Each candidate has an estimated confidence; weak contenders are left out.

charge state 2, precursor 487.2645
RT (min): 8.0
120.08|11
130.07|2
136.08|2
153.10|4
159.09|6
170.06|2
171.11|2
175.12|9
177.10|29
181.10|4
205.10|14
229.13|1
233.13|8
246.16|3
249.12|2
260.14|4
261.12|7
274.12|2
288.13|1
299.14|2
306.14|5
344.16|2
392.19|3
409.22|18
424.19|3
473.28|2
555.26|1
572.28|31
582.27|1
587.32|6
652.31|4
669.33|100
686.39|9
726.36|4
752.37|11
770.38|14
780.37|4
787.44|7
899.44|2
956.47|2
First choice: WTVNGQLR, probability 90%
Mods: none; Precursor error: +0.3 ppm; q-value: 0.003
Annotation:
- y6, 686.39
- y1, 175.12
- y7, 787.44
- imm W, 159.09
- y5, 587.32
- a2, 260.14
- y4, 473.28
- b2, 288.13

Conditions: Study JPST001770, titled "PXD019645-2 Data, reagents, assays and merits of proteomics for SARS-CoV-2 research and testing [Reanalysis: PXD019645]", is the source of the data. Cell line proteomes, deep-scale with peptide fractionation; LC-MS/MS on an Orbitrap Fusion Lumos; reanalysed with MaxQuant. Proteins were proteolysed with trypsin. Recorded on Orbitrap Fusion Lumos.